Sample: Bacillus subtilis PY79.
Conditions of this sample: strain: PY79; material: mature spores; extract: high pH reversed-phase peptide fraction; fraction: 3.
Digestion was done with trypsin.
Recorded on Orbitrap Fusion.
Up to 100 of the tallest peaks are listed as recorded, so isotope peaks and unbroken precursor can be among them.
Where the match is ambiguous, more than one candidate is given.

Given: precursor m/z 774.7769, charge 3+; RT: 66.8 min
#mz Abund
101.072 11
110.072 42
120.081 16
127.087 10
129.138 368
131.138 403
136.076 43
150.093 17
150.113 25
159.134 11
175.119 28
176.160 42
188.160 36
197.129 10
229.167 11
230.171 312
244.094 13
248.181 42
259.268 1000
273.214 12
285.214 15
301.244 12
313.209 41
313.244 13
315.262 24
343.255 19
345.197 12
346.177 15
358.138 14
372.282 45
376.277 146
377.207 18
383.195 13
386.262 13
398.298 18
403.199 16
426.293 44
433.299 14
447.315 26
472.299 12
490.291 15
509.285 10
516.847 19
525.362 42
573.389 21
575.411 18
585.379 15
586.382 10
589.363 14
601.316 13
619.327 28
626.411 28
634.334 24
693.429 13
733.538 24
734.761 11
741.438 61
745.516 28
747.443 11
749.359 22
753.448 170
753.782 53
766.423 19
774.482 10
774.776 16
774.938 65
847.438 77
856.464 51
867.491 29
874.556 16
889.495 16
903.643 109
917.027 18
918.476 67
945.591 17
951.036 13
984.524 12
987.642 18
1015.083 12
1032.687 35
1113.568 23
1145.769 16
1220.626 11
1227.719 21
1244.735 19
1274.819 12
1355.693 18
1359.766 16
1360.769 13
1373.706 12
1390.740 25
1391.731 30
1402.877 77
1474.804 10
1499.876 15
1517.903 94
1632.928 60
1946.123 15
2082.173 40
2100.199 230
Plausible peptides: {"(+229.16)-M(+15.99)IVTN(+0.98)DQELEGLK(+229.16)K(+229.16)": "almost certain"}
Monoisotopic mass: 2321.3121 Da; Mass error: -1.4 ppm; Intensity explained: 47%; Cleavages seen: 12 of 13; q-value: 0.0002; Protein's organism: Bacillus subtilis; Precursor neutral mass: 2321.309 Da
Fragment annotation: immonium Q at 101.072, reporter ion at 129.138, reporter ion at 131.138, intact tag at 230.171, y(1) at 376.277, b(1) at 377.207, b(2)-CH4SO at 426.293, b(2) at 490.291, y(5)++ at 516.847, b(3)-CH4SO at 525.362, y(6)++ at 573.389, b(3) at 589.363, b(4)-CH4SO at 626.411, y(8)-NH3++ at 693.429, y(2) at 733.538, b(5)-CH4SO at 741.438, prec-CH4SO+++ at 753.448, prec-CH4SO+++ M+1 at 753.782, prec+++ at 774.776, b(6)-CH4SO at 856.464, y(11)++ at 867.491, y(4) at 903.643, y(12)++ at 917.027, b(7)-CH4SO at 984.524, y(5) at 1032.687, b(8)-CH4SO at 1113.568, y(6) at 1145.769, y(7) at 1274.819, b(10)-CH4SO at 1355.693, y(8) at 1402.877, y(9) at 1517.903, y(10) at 1632.928, y(13) at 1946.123